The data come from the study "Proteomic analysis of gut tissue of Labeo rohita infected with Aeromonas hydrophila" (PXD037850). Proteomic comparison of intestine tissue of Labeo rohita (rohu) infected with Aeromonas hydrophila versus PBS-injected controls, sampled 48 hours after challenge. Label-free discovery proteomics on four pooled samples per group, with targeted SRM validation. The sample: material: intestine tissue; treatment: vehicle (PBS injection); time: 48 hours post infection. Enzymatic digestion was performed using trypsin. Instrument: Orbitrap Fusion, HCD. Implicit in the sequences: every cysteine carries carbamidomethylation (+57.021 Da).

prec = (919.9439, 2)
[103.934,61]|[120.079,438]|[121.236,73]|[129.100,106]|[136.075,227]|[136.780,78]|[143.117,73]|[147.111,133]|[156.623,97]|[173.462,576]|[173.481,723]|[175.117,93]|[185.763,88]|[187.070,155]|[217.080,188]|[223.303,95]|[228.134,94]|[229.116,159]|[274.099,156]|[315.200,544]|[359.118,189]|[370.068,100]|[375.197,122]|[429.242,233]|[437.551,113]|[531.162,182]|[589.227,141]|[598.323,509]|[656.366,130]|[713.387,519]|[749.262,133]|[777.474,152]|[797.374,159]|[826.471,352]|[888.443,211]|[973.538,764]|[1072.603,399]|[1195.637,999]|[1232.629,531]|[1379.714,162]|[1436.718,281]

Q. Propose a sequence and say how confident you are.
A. TDGEGFCVFLGNLNPAK
Confidence: 0.99
Other candidates: none

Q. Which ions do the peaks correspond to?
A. 147.111: y1 | 315.200: y3 | 429.242: y4 | 656.366: y6 | 713.387: y7 | 826.471: y8 | 973.538: y9 | 1072.603: y10 | 1232.629: y11 | 1379.714: y12 | 1436.718: y13 | 217.080: b2 | 274.099: b3 | 129.100: y1-H2O | 187.070: internal GE | 228.134: internal NL | 359.118: internal DGEG | 120.079: immonium F

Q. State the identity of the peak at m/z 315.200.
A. The peak at m/z 315.200 is the ion y3, which here means the last 3 residues (PAK), charge 1+.

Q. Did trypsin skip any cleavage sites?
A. Zero.

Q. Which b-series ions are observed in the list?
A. b2 and b3.